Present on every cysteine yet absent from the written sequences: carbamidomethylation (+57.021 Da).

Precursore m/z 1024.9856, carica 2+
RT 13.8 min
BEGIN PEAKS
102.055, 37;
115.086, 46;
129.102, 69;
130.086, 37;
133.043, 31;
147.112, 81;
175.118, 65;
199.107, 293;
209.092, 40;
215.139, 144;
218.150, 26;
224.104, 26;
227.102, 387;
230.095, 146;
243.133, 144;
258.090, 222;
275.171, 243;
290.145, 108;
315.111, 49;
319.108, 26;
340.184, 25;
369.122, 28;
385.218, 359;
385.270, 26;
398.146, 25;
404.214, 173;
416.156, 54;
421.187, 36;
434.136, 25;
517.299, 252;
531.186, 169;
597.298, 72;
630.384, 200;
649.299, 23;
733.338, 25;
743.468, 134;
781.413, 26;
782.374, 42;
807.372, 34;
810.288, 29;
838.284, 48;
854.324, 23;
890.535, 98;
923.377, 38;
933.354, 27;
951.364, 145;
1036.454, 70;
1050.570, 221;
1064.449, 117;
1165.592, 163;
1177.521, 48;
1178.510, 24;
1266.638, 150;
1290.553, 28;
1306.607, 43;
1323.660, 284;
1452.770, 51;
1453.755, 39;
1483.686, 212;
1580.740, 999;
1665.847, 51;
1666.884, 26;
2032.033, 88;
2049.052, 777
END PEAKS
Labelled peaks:
mz,ion
1580.740,y14
227.102,internal EP
199.107,internal EP-CO
1323.660,y12
517.299,y5
275.171,y3
258.090,internal PC
1050.570,y9
1483.686,y13
630.384,y6
404.214,y4
531.186,internal PCGTD
1165.592,y10
1266.638,y11
230.095,internal PC-CO
215.139,a2
243.133,b2
743.468,y7
890.535,y8
147.112,y1
129.102,y1-H2O
416.156,internal PCGT
315.111,internal PCG
782.374,y14-NH3²⁺
209.092,internal EP-H2O
130.086,y1-NH3
102.055,immonium E
421.187,internal CFL
133.043,immonium C(cam)
319.108,internal CGT
218.150,y2
733.338,y13-H2O²⁺
340.184,b3
434.136,internal CGTD
Possible sequences: {"IEPEPCGTDCFLLLEGAK": "99%"}
Calculated monoisotopic mass: 2047.9595 Da | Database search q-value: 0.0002 | Measured neutral mass: 2047.957 Da

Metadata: Conditions of this sample: material: cells. Cleavage enzyme: trypsin. Spectra from Orbitrap Fusion Lumos.